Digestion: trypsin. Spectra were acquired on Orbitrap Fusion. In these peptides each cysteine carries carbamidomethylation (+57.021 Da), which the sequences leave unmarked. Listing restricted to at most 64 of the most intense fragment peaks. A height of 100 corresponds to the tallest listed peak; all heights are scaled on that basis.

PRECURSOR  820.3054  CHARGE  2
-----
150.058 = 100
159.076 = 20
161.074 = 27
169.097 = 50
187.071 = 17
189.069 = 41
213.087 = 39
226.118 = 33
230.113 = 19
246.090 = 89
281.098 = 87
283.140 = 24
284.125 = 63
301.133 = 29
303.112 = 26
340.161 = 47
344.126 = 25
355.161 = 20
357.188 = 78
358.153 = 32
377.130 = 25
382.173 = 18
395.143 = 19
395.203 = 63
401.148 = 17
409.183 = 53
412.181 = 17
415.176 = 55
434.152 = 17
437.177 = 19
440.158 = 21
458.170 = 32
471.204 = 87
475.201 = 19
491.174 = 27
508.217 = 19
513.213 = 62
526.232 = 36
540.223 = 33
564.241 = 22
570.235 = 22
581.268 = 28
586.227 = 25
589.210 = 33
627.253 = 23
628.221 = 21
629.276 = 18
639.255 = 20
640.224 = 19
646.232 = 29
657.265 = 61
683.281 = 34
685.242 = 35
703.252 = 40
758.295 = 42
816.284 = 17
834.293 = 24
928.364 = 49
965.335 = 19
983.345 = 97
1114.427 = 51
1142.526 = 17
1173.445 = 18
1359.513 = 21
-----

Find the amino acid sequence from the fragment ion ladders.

Precursor neutral mass is 1638.596 Da (m/z 820.3054, charge state 2+).

With water plus a proton (19.018) as the starting point, the y ladder from the C-terminus reads:
y1 150.058: +131.040 = M
y2 281.098: +131.040 = M
y ion 395.143: +114.045 = perhaps N, or G + G
y ion 640.224: +245.081 = a gap consistent with M + N
y ion 983.345: +343.121 = a gap (residues unknown)
MH+ - last y ion: 656.26 = a gap (residues unknown)

b-ion ladder, read starting at the N-terminus, from a single proton (1.007):
b ion 187.071: +186.064 = a gap consistent with W, or A + D, or E + G
b ion 284.125: +97.054 = P
b ion 355.161: +71.036 = A
b ion 412.181: +57.020 = G
b ion 526.232: +114.051 = perhaps N, or G + G
b ion 657.265: +131.033 = M
b ion 1114.427: +457.162 = a gap (residues unknown)
b ion 1359.513: +245.086 = a gap consistent with M + N
Subtract the last b ion from the whole peptide (MH+, less water): 262.08 = a gap consistent with D + F, or D + M(+15.99), or M + M

Joining the ladders at b 1114.427 and y 640.224: 114.04 = perhaps N, or G + G
Joining the ladders at b 1114.427 and y 395.143: 131.04 = M

Sequence with mass gaps: [186.064]PAG[114.051]M[343.121][114.04]M[114.045]MM.

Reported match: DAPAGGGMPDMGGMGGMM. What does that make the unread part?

186.064 Da is DA, whose residues add up to 186.064.
114.051 Da is GG, whose residues add up to 114.043.
343.121 Da is PDM, whose residues add up to 343.120.
114.04 Da is GG, whose residues add up to 114.043.
114.045 Da is GG, whose residues add up to 114.043.
Peptide mass: 1638.597 Da (calculated).

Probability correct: 99%
Peak assignments: 150.06 [y1]; 159.08 [a2]; 187.07 [b2]; 226.12 [internal-PAG]; 246.09 [internal-GGM]; 281.10 [y2]; 283.14 [internal-PAGG]; 284.13 [b3]; 303.11 [internal-GGGM]; 340.16 [internal-PAGGG]; 344.13 [internal-MPD]; 355.16 [b4]; 377.13 [y4-H2O]; 395.14 [y4]; 401.15 [internal-GMPD]; 412.18 [b5]; 458.17 [internal-PDMGG]; 471.20 [internal-PAGGGM]; 508.22 [b7-H2O]; 526.23 [b7]; 589.21 [internal-PDMGGM]; 629.28 [a8]; 639.26 [b8-H2O]; 640.22 [y7]; 657.27 [b8]; 965.34 [y10-H2O]; 983.35 [y10]; 1114.43 [b13]; 1359.51 [b16]